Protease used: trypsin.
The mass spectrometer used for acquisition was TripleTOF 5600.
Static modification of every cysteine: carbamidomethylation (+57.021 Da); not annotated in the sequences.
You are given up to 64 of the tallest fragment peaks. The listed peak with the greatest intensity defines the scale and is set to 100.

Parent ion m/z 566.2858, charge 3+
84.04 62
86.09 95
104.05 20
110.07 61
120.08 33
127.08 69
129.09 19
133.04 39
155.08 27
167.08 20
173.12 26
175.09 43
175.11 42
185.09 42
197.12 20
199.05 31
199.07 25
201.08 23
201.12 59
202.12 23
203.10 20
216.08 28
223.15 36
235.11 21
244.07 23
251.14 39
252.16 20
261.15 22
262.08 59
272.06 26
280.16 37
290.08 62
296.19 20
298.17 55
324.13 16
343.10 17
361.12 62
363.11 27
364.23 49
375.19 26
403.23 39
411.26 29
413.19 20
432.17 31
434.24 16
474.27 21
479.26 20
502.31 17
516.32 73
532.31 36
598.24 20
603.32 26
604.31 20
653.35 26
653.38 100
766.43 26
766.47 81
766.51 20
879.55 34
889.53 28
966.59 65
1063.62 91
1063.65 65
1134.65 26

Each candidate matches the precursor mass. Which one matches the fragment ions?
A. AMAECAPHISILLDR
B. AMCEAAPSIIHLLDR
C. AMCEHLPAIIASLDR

It is B, AMCEAAPSIIHLLDR.

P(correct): 0.99
Fragment annotation:
| m/z | ion |
|---|---|
| 403.23 | y3 |
| 202.12 | y3++ |
| 516.32 | y4 |
| 653.38 | y5 |
| 766.47 | y6 |
| 879.55 | y7 |
| 966.59 | y8 |
| 1063.62 | y9 |
| 532.31 | y9++ |
| 1134.65 | y10 |
| 361.12 | internal CEA |
| 411.26 | internal PSII |
| 479.26 | internal HLLD |